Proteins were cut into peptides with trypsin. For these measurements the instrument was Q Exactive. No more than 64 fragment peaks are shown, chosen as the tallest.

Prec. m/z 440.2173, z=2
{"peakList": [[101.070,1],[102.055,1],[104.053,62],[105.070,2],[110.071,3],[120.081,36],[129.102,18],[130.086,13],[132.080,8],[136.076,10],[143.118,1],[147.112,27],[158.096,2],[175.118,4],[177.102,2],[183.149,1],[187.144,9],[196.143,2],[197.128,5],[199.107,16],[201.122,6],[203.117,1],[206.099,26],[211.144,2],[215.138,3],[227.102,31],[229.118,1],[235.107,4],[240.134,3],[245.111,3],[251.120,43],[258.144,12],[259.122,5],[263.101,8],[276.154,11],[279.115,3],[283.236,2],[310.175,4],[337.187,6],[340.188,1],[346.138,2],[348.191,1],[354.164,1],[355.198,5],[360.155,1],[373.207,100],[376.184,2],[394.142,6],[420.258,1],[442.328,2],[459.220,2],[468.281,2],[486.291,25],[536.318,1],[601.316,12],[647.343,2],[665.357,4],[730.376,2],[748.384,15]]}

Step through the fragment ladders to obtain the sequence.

The 2+ precursor ion, m/z 440.2173, has neutral mass 878.420 Da.

Reading from the C-terminal end, the y series starts at water plus a proton (19.018):
y1 147.112: +128.094 = K
y2 276.154: +129.042 = E
y3 373.207: +97.053 = P
y4 486.291: +113.084 = L/I
y5 601.316: +115.025 = D
y6 748.384: +147.068 = F
Going from the last y ion to the whole peptide (MH+): 131.04 = M

Start at 1.007 (a proton) and follow the b series from the N-terminus:
b2 279.115: +278.108 = a gap consistent with D + Y, or F + M
b3 394.142: +115.027 = D

The matching peptide is MFDLPEK; 878.421 Da is its calculated mass. Caveat: nothing in these steps tells L from I.

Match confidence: confident, 99%
Fragment annotation: 102.055 [imm. E] | 104.053 [imm. M] | 120.081 [imm. F] | 129.102 [y1-H2O+] | 130.086 [y1-NH3+] | 147.112 [y1+] | 183.149 [internal LP-CO] | 199.107 [internal PE-CO] | 201.122 [internal DL-CO] | 211.144 [internal LP] | 227.102 [internal PE] | 229.118 [internal DL] | 235.107 [internal FD-CO] | 251.120 [a2+] | 258.144 [y2-H2O+] | 263.101 [internal FD] | 276.154 [y2+] | 279.115 [b2+] | 340.188 [internal LPE] | 355.198 [y3-H2O+] | 373.207 [y3+] | 376.184 [internal FDL] | 394.142 [b3+] | 468.281 [y4-H2O+] | 486.291 [y4+] | 601.316 [y5+] | 730.376 [y6-H2O+] | 748.384 [y6+]